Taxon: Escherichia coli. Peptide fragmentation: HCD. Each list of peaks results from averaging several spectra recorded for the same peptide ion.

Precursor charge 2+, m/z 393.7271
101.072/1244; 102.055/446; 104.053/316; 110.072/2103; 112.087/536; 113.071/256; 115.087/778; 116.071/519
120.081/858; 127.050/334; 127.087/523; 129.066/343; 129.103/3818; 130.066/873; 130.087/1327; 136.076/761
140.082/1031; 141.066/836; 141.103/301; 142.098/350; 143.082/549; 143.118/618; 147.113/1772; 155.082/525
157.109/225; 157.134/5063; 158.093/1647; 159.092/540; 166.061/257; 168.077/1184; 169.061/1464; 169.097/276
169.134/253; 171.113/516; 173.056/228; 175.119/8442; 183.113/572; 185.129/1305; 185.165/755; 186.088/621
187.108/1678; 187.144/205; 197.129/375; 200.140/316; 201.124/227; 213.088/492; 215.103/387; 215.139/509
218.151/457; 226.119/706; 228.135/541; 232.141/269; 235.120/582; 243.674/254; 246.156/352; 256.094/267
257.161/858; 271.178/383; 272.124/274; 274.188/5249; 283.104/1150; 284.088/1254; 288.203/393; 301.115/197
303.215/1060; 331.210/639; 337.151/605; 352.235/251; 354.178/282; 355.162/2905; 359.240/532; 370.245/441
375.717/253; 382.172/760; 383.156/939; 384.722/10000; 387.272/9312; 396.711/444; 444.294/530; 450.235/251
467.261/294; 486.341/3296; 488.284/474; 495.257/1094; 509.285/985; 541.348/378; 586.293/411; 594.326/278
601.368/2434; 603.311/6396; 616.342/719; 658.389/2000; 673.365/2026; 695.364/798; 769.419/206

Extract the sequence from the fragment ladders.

Converting the precursor at m/z 393.7271 (2+) to neutral mass gives 785.440 Da.

Reading the y ions from the C-terminus, with water plus a proton (19.018) as the start:
y1 175.119: +156.101 = R
y2 274.188: +99.069 = V
y3 387.272: +113.084 = L/I
y4 486.341: +99.069 = V
y5 601.368: +115.027 = D
y6 658.389: +57.021 = G
Subtract the last y ion from the whole peptide (MH+): 128.06 = Q

b ions in order from the N-terminus, measured from a proton (1.007):
b2 186.088: +185.081 = a gap that may be A + N, or G + Q (this step gives no order)
b3 301.115: +115.027 = D

The spectrum matches QGDVLVR, whose calculated mass is 785.440 Da. Telling L from I takes more than these masses.

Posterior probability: 99%
Assigned peaks: y1 +R at 175.119 | y2 +V at 274.188 | y3 +L at 387.272 | y4 +V at 486.341 | y4^2+ at 243.674 | y5 +D at 601.368 | y6 +G at 658.389 | b2 +QG at 186.088 | b3 +D at 301.115 | y1-H2O at 157.109 | y2-NH3 at 257.161 | y3-NH3 at 370.245 | b2-H2O at 168.077 | b2-NH3 at 169.061 | b3-H2O at 283.104 | b3-NH3 at 284.088 | b4-H2O at 382.172 | b4-NH3 at 383.156 | b5-H2O at 495.257 | b6-H2O at 594.326 | a1 at 101.072 | a2 at 158.093 | precursor-H2O^2+ at 384.722 | internal GD at 173.056 | internal DV-CO at 187.108 | internal DV at 215.103 | internal GDV at 272.124 | R-NH3 immonium at 112.087